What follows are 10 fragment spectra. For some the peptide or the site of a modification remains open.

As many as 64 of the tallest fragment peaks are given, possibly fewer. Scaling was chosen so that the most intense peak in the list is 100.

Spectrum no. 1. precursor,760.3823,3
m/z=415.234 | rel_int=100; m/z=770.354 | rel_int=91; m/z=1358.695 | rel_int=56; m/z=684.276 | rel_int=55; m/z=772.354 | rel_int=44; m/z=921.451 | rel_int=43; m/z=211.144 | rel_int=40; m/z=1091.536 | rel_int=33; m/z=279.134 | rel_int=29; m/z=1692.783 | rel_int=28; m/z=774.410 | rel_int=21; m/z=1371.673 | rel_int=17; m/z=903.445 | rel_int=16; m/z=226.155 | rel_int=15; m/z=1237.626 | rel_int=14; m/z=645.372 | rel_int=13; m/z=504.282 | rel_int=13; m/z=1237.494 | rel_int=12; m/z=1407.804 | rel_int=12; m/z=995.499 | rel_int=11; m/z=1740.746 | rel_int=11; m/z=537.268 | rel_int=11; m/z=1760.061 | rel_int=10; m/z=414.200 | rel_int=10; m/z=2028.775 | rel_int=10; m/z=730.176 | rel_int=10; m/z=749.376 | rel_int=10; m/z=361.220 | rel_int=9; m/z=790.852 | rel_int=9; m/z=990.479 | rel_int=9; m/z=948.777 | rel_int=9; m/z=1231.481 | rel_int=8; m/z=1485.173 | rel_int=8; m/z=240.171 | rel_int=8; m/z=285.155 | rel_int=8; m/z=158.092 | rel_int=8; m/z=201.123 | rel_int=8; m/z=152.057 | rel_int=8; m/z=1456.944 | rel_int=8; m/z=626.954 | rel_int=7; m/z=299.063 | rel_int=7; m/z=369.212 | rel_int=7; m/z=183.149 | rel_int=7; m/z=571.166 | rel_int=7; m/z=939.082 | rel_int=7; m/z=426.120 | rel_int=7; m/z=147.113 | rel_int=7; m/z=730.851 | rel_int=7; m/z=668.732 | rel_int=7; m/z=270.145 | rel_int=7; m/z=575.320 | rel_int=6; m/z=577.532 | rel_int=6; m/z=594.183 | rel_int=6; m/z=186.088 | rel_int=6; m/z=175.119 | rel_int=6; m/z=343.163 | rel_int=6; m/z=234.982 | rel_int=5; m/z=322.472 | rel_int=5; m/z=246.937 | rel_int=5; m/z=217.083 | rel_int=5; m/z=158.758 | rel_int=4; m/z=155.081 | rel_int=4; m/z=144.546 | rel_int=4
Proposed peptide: KQTMGFEVPGLTSEENGLSVR
Match probability: 90%
Modifications: none | Calculated mass: 2278.1263 Da | Intensity explained: 25%
Assignments: y13 = 1358.695; b8 = 921.451; y10 = 1091.536; y7 = 774.410; y8 = 903.445; y6 = 645.372; y10-H2O^2 = 537.268; int. ENGL = 414.200; y3 = 361.220; y9 = 990.479; int. NGL = 285.155; y1-NH3 = 158.092; int. PGLT = 369.212; y1 = 175.119

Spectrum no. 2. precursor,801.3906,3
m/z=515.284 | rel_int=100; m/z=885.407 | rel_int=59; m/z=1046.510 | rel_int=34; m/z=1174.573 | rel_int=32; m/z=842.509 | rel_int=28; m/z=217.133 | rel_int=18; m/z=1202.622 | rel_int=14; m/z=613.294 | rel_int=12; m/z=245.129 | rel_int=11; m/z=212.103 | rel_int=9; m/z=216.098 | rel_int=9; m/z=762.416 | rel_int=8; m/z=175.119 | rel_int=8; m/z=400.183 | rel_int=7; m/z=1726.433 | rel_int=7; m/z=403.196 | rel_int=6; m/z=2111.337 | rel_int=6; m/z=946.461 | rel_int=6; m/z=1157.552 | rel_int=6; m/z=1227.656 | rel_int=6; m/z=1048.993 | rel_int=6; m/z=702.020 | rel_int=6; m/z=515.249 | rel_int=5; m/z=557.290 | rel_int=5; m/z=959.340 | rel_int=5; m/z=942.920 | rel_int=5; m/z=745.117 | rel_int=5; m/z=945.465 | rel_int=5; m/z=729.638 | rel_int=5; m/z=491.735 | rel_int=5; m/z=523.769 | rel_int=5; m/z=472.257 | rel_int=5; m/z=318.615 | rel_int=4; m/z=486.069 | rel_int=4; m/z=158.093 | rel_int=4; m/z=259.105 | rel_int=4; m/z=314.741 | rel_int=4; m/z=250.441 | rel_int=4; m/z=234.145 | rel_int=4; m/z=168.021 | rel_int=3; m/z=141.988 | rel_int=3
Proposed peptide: NPSSQVSGQPFVQTTNQSPPSSK
Match probability: 90%
Modifications: none | Calculated mass: 2401.1510 Da | Intensity explained: 68%
Assignments: y5 = 515.284; b9 = 885.407; y10 = 1046.510; y11 = 1174.573; int. PF-CO = 217.133; b6 = 613.294; int. PF = 245.129; b2 = 212.103; int. SQ = 216.098; int. PSSQ = 400.183; y9 iso1 = 946.461; y11-NH3 = 1157.552; y20^3 = 702.020; y10-NH3^2 = 515.249; y9 = 945.465; int. QPFV = 472.257; y2 = 234.145

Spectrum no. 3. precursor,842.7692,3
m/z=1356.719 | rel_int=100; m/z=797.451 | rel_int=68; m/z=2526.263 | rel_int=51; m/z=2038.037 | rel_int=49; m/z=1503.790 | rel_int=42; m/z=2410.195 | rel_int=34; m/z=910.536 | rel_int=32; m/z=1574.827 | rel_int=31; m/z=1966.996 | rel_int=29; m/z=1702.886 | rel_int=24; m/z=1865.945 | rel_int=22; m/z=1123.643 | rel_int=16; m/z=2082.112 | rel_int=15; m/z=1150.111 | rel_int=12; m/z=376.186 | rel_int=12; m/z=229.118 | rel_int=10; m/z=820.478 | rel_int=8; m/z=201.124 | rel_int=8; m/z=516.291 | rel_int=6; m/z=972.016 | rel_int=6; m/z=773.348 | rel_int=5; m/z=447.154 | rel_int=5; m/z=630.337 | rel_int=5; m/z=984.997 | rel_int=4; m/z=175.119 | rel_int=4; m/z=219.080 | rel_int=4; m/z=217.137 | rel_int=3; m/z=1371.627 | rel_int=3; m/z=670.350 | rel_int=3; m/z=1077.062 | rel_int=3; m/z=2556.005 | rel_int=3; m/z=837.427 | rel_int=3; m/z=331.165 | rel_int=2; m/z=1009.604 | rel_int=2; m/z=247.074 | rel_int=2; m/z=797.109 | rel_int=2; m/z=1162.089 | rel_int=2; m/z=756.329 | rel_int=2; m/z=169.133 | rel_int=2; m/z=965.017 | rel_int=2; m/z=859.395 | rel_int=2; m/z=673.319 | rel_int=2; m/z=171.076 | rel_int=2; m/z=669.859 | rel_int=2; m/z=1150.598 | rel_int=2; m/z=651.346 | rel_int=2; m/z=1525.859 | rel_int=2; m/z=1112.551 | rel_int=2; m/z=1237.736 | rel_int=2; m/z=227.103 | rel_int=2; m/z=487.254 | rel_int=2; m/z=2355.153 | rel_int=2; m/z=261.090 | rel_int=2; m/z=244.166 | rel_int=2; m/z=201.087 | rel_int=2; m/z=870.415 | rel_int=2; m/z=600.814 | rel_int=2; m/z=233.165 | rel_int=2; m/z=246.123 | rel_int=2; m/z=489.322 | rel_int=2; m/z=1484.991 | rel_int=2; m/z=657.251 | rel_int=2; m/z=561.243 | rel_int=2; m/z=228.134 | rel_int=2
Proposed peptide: DLFIATYQAFPPMPNPPRPPTR
Match probability: 98%
Modifications: none | Calculated mass: 2525.2889 Da | Intensity explained: 52%
Assignments: y12 = 1356.719; y18 = 2038.037; y13 = 1503.790; y14 = 1574.827; y17 = 1966.996; y15 = 1702.886; y16 = 1865.945; b3 = 376.186; b2 = 229.118; y7 = 820.478; a2 = 201.124; y9^2 = 516.291; y11^2 = 630.337; y1 = 175.119; y12-NH3^2 = 670.350; y12-H2O^2 = 669.859

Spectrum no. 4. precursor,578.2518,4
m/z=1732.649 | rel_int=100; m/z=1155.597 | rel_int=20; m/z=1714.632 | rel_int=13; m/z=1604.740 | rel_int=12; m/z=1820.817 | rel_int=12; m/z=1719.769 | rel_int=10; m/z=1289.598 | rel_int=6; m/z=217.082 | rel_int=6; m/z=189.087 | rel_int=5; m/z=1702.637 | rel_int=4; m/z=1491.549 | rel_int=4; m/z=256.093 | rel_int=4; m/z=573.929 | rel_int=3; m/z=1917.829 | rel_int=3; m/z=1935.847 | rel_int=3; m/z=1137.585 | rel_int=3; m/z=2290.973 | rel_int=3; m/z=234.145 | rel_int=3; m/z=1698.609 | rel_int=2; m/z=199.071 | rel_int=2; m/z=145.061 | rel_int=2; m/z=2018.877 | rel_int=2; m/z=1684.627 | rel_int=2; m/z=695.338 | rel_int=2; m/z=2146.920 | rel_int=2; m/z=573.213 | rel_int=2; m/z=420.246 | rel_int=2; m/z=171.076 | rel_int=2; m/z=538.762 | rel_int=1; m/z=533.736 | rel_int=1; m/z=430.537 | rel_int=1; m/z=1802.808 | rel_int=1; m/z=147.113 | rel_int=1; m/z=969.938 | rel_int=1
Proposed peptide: GSETDTDSEVHESASDKDSVSK
Match probability: 90%
Modifications: none | Calculated mass: 2308.9779 Da | Intensity explained: 28%
Assignments: y15 = 1604.740; y17 = 1820.817; y16 = 1719.769; y12 = 1289.598; b3-H2O = 256.093; y16^3 = 573.929; y18-H2O = 1917.829; y18 = 1935.847; y2 = 234.145; b2 = 145.061; y19-H2O = 2018.877; b6-H2O = 573.213; y4 = 420.246; y12^3 = 430.537; y17-H2O = 1802.808; y1 = 147.113

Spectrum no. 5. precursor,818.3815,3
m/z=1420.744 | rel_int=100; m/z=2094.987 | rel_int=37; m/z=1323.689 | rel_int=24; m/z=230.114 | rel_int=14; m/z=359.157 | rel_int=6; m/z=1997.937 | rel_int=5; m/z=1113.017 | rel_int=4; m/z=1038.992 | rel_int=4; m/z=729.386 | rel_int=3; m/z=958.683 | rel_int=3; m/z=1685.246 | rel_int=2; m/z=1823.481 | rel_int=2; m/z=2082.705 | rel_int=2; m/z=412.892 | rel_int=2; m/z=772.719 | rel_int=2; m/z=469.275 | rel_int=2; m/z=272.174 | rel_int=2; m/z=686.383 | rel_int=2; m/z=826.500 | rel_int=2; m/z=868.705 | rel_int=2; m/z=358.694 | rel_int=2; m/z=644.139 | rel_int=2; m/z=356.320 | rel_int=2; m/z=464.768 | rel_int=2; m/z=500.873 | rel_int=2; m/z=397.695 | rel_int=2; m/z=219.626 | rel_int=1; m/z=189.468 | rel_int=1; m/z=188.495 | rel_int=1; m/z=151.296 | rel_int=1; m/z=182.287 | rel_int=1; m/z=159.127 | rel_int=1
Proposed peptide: TQEPAGNLEENTNDKNSGPQGPR
Match probability: 60%
Could also be: something else, 40%
Assignments: y20 = 2094.987; b2 = 230.114; b3 = 359.157; y19 = 1997.937; y20-H2O^2 = 1038.992; y2 = 272.174

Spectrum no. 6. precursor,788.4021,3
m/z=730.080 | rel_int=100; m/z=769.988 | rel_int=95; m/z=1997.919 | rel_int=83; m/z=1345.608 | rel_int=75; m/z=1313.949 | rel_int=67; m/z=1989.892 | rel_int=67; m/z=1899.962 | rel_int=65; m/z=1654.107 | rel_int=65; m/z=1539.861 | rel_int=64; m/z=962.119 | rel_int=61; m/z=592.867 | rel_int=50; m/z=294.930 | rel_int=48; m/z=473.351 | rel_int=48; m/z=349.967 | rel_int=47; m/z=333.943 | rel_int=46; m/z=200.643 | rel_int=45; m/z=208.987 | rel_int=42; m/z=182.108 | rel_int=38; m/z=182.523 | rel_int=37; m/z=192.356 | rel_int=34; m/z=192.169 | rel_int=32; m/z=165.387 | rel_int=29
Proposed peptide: VDPTVENEETFMNRVEVKVK
Match probability: 60%
Could also be: something else, 40%
Assignments: b17 = 1989.892; y4 = 473.351

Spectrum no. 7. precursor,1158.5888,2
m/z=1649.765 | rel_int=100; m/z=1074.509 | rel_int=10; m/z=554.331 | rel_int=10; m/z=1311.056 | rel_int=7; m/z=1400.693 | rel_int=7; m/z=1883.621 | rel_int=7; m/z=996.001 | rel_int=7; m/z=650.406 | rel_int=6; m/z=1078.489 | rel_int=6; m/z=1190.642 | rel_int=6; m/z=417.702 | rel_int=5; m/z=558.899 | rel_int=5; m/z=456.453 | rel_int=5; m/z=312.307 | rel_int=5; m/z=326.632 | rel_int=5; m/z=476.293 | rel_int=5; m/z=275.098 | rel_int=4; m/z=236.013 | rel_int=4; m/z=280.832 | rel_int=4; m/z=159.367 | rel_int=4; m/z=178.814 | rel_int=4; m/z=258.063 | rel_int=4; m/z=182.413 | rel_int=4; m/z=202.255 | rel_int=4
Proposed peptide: LAQALGLPYSEVIEASPDGTER
Match probability: 60%
Could also be: something else, 40%
Assignments: y15 = 1649.765; y10 = 1074.509; b6 = 554.331

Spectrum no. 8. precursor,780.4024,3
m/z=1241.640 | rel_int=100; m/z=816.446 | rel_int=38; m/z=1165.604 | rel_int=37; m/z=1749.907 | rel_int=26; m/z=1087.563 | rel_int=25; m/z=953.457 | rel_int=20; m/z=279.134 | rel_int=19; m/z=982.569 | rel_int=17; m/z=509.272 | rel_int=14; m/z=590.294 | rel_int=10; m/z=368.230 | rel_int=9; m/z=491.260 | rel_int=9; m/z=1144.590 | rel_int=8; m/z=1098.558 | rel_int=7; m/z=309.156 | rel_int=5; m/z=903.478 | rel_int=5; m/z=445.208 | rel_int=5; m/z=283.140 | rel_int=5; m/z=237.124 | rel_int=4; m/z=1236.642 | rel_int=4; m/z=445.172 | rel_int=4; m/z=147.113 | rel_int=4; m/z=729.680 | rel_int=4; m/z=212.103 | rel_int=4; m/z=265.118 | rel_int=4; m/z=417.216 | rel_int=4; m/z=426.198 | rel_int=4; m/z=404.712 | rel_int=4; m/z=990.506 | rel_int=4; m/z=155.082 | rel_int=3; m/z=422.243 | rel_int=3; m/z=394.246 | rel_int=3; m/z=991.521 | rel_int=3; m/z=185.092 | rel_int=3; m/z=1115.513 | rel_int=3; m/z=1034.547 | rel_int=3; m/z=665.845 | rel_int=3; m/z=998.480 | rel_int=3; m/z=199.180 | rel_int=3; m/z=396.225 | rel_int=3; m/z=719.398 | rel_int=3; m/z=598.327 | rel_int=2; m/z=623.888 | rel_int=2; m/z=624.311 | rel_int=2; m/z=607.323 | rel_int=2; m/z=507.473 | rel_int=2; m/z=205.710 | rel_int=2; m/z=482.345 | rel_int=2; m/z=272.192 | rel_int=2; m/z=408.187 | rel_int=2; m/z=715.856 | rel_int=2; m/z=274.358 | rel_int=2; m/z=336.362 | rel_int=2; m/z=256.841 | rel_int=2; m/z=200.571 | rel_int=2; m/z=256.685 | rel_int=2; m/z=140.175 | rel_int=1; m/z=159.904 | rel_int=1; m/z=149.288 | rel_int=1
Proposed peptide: QLGYQPPNLSPGPSSPPTVSTSK
Match probability: 90%
Modifications: none | Calculated mass: 2338.1805 Da | Intensity explained: 57%
Assignments: y13 = 1241.640; y8 = 816.446; y18 = 1749.907; y11 = 1087.563; int. PPNLS = 509.272; b5 = 590.294; y12 = 1144.590; b10 = 1098.558; int. PPN = 309.156; y9 = 903.478; b4-NH3 = 445.208; y1 = 147.113; int. PN = 212.103; int. PGPSS = 426.198; y10 = 990.506; int. PG = 155.082; int. PPNL = 422.243; int. SP = 185.092; y7 = 719.398

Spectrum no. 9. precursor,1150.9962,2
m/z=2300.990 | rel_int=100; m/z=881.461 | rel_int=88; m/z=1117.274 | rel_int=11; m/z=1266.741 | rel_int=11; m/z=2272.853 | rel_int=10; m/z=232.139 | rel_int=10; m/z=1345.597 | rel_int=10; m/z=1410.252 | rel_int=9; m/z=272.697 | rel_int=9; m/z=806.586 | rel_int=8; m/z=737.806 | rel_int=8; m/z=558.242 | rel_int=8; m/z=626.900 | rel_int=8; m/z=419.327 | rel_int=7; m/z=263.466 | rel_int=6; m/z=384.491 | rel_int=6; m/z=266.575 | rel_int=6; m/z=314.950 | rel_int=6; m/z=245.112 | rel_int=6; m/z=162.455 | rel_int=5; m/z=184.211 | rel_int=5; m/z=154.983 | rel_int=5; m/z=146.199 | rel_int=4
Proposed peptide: AESESDGQAEETADPQSLHSGR
Match probability: 60%
Could also be: something else, 40%
Assignments: parent = 2300.990; y8 = 881.461; y2 = 232.139

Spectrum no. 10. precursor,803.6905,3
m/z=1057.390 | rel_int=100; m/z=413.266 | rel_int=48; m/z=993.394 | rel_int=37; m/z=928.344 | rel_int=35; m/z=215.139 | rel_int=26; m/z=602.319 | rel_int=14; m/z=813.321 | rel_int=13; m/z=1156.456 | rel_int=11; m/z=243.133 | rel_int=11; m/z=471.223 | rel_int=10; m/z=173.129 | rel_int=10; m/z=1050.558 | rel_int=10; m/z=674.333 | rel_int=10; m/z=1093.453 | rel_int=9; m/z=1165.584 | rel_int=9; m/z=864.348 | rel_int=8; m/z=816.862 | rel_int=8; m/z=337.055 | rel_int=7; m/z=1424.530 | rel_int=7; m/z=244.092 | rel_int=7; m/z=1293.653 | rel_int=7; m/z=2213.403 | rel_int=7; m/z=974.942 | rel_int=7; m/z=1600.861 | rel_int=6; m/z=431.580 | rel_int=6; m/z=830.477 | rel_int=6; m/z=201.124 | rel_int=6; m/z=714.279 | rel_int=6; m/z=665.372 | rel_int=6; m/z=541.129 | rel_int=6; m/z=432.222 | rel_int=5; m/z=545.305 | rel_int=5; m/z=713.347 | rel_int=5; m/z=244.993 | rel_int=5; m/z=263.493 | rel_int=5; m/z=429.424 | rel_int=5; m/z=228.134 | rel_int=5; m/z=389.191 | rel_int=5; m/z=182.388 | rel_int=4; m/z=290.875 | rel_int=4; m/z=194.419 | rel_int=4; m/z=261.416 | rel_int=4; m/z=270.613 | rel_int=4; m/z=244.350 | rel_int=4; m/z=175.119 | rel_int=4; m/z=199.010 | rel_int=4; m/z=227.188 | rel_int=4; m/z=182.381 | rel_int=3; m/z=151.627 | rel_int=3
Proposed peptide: ELYTLLNENYVEDDDNM[+15.9949]FR
Match probability: 90%
Modifications: oxidation on M17 | Calculated mass: 2408.0478 Da | Intensity explained: 53%
Assignments: y8 = 1057.390; y8-CH4SO = 993.394; y7 = 928.344; a2 = 215.139; b5-H2O = 602.319; y6 = 813.321; y9 = 1156.456; b2 = 243.133; int. LNEN = 471.223; y7-CH4SO = 864.348; int. NE = 244.092; int. LN = 228.134; y1 = 175.119

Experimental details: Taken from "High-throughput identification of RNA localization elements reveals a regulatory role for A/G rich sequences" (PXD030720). Taxon: Mus musculus. Enzyme used for proteolysis: trypsin. The instrument in this experiment was Q Exactive HF. The peak lists were processed by MaxQuant, which moves fragments of known charge to their 1+ m/z.